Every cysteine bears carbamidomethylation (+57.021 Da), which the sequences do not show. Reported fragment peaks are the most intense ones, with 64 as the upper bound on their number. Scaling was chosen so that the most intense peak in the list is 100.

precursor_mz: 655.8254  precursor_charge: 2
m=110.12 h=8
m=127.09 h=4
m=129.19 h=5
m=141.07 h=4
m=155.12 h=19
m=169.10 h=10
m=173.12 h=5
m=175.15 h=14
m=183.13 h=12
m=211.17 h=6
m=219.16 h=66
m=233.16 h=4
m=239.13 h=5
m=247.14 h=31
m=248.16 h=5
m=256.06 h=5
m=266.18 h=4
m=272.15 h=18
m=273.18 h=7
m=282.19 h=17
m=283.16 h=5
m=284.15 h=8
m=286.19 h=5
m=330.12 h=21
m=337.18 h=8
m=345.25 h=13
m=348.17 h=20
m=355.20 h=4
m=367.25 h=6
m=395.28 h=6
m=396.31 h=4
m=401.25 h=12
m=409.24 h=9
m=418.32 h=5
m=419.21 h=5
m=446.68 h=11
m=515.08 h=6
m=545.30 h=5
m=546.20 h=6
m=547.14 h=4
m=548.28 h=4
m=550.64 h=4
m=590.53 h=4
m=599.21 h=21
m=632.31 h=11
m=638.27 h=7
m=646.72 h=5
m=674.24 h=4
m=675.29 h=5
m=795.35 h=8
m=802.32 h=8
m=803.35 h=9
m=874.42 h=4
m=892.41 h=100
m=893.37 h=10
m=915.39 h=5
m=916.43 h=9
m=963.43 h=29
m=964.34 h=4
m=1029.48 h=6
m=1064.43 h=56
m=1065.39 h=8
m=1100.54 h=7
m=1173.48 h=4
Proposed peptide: M[Oxidation]VTAPYSAEGIR
Probability: 99%
Competing matches: none
Modifications: oxidation on M1; Intensity explained: 57%; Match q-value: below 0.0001; Protein match: Uncharacterized protein (SPN3US_0056, G5DEE9); Location: 130-141; Taxon: Salmonella phage; Observed mass: 1309.636 Da; Stretches of unproven order: M1-V2, A8-E9, G10-I11
Peak labels:
m=110.12 h=8 (none)
m=127.09 h=4 (none)
m=129.19 h=5 (none)
m=141.07 h=4 (none)
m=155.12 h=19 (none)
m=169.10 h=10 (none)
m=173.12 h=5 (none)
m=175.15 h=14 (y1+)
m=183.13 h=12 (none)
m=211.17 h=6 (none)
m=219.16 h=66 (a2+)
m=233.16 h=4 (none)
m=239.13 h=5 (none)
m=247.14 h=31 (b2+)
m=248.16 h=5 (none)
m=256.06 h=5 (none)
m=266.18 h=4 (none)
m=272.15 h=18 (none)
m=273.18 h=7 (none)
m=282.19 h=17 (none)
m=283.16 h=5 (none)
m=284.15 h=8 (none)
m=286.19 h=5 (none)
m=330.12 h=21 (b3-H2O+)
m=337.18 h=8 (none)
m=345.25 h=13 (y3+)
m=348.17 h=20 (b3+)
m=355.20 h=4 (none)
m=367.25 h=6 (none)
m=395.28 h=6 (none)
m=396.31 h=4 (none)
m=401.25 h=12 (b4-H2O+)
m=409.24 h=9 (none)
m=418.32 h=5 (none)
m=419.21 h=5 (b4+)
m=446.68 h=11 (y8++)
m=515.08 h=6 (none)
m=545.30 h=5 (y5+)
m=546.20 h=6 (none)
m=547.14 h=4 (none)
m=548.28 h=4 (none)
m=550.64 h=4 (none)
m=590.53 h=4 (none)
m=599.21 h=21 (none)
m=632.31 h=11 (y6+)
m=638.27 h=7 (none)
m=646.72 h=5 (none)
m=674.24 h=4 (none)
m=675.29 h=5 (none)
m=795.35 h=8 (y7+)
m=802.32 h=8 (none)
m=803.35 h=9 (none)
m=874.42 h=4 (y8-H2O+)
m=892.41 h=100 (y8+)
m=893.37 h=10 (y8+ isotope)
m=915.39 h=5 (none)
m=916.43 h=9 (none)
m=963.43 h=29 (y9+)
m=964.34 h=4 (y9+ isotope)
m=1029.48 h=6 (none)
m=1064.43 h=56 (y10+)
m=1065.39 h=8 (y10+ isotope)
m=1100.54 h=7 (none)
m=1173.48 h=4 (none)

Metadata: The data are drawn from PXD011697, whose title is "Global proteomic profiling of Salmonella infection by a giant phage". Material from Salmonella phage SPN3US was analysed. Recorded for this sample: material: cells; medium: M9CA medium with glucose. Enzymatic digestion was performed using trypsin. The data come from Orbitrap Fusion Lumos. The fragment scans are low resolution (about ±0.5 m/z).